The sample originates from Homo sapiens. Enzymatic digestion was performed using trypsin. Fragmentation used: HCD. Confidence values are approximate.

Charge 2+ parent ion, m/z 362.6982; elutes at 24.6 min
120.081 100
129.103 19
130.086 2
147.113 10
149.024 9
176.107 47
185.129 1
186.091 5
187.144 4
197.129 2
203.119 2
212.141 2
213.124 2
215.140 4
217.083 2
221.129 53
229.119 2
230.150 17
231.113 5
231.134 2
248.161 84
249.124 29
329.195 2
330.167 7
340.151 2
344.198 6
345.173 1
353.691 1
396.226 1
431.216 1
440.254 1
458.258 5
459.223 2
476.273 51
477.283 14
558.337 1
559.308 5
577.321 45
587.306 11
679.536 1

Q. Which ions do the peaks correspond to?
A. {"147.113": "y1", "248.161": "y2", "476.273": "y4", "577.321": "y5", "249.124": "b2", "129.103": "y1-H2O", "130.086": "y1-NH3", "230.150": "y2-H2O", "231.134": "y2-NH3", "458.258": "y4-H2O", "559.308": "y5-H2O", "231.113": "b2-H2O", "344.198": "b3-H2O", "459.223": "b4-H2O", "221.129": "a2", "353.691": "precursor-H2O^2", "187.144": "internal TI-CO", "197.129": "internal TI-H2O", "215.140": "internal TI", "217.083": "internal DT", "229.119": "internal ID", "330.167": "internal TID", "431.216": "internal TIDT", "120.081": "immonium F"}

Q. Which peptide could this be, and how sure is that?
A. FTIDTK (confidence 95%)

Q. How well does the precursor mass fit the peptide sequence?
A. Expected m/z 362.6974; deviation +2.1 ppm.

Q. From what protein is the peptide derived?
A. Filamin-A (FLNA, P21333), residues 1088 to 1093 (other genes whose proteins hold it: 1).

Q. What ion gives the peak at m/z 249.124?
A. At m/z 249.124 the ion is b2, which denotes the first 2 residues (FT), charge 1+.